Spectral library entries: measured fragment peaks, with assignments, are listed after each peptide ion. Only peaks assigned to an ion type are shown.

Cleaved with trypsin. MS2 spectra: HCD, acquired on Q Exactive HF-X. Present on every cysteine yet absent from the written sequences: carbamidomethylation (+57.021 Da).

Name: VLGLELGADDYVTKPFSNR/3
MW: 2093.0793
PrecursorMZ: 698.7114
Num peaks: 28
102.06 8 imm(E)
120.08 18 imm(F)
136.08 12 imm(Y)
143.12 20 int(LG-CO)
171.12 26 int(LG)
175.12 14 y1
185.17 100 a2
213.16 48 b2
215.14 14 int(LE-CO)
243.14 13 int(LE)
270.18 51 b3
300.16 28 int(GLE)
413.25 15 int(LGLE)
512.32 9 b5
556.31 10 y9^2+
613.82 11 y10^2+
620.32 87 y5
671.34 10 y11^2+
706.85 11 y12^2+
735.36 63 y13^2+
748.42 15 y6
791.91 42 y14^2+
847.43 11 y15-H2O^2+
849.47 36 y7
856.43 35 y15^2+
941.49 53 y17^2+
948.54 16 y8
1469.72 10 y13
P(correct): 99%